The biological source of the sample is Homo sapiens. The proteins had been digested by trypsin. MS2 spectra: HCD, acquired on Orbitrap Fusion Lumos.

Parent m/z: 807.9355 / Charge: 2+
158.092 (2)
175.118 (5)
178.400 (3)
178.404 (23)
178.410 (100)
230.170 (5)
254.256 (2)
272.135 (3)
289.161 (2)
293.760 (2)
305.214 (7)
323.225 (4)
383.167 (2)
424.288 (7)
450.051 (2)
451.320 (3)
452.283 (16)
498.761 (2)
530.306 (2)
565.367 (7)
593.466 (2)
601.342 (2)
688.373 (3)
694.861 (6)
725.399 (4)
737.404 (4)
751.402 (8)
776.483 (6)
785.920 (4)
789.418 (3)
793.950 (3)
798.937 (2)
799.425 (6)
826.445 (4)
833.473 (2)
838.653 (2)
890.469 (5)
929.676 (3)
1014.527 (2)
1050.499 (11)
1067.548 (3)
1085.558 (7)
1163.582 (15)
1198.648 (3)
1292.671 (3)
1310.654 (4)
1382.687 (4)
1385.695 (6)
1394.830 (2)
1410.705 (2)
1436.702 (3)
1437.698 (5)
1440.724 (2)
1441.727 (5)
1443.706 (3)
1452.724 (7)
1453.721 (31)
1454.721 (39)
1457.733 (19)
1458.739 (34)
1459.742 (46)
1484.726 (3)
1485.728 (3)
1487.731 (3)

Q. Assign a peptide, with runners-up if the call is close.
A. [TMTpro]-FIC[Carbamidomethyl]TTSAIQNR, probability 99%

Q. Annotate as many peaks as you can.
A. 175.118 y1 +R, 289.161 y2 +N, 530.306 y4 +IQ, 601.342 y5 +A, 688.373 y6 +S, 789.418 y7 +T, 890.469 y8 +T, 1050.499 y9 +C[Carbamidomethyl], 1163.582 y10 +I, 452.283 b1 +[TMTpro]-F, 565.367 b2 +I, 725.399 b3 +C[Carbamidomethyl], 826.445 b4 +T, 1014.527 b6 +TS, 1085.558 b7 +A, 1198.648 b8 +I, 158.092 y1-NH3, 272.135 y2-NH3, 1067.548 b7-H2O, 424.288 a1, 798.937 p-H2O²⁺, 799.425 p-NH3²⁺, 305.214 whole tag